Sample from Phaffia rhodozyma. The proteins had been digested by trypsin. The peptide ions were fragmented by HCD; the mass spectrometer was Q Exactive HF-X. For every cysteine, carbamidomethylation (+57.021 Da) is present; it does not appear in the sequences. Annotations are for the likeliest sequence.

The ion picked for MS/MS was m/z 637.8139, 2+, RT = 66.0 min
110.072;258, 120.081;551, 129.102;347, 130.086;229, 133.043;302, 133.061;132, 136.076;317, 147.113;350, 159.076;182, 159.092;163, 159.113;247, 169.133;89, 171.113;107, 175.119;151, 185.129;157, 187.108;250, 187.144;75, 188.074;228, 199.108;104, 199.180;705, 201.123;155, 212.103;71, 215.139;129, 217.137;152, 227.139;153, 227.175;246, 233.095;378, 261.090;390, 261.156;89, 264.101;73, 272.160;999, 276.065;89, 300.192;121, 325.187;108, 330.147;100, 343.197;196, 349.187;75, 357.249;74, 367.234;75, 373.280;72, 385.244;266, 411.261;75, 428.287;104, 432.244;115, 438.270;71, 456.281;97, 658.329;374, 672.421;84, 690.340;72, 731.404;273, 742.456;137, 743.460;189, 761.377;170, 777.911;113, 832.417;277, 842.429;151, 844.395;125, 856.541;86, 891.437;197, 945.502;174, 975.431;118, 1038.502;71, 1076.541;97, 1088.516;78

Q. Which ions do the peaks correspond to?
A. y1-H2O at 129.102 | y1-NH3 at 130.086 | y1 at 147.113 | immonium W at 159.092 | a2 at 159.113 | b2 at 187.108 | y2 at 261.156 | b3 at 300.192 | y5 at 658.329 | y7 at 844.395 | y8 at 975.431 | y9 at 1088.516

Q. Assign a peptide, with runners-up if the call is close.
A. SVLMADPNWNK, 99%

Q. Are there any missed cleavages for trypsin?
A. No missed sites.

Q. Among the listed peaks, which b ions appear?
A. b2 and b3.

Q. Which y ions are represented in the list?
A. y1, y2, y5, y7, y8 and y9.

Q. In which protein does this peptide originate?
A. Homoserine acetyltransferase (A0A0F7SFW7), residues 282 to 292.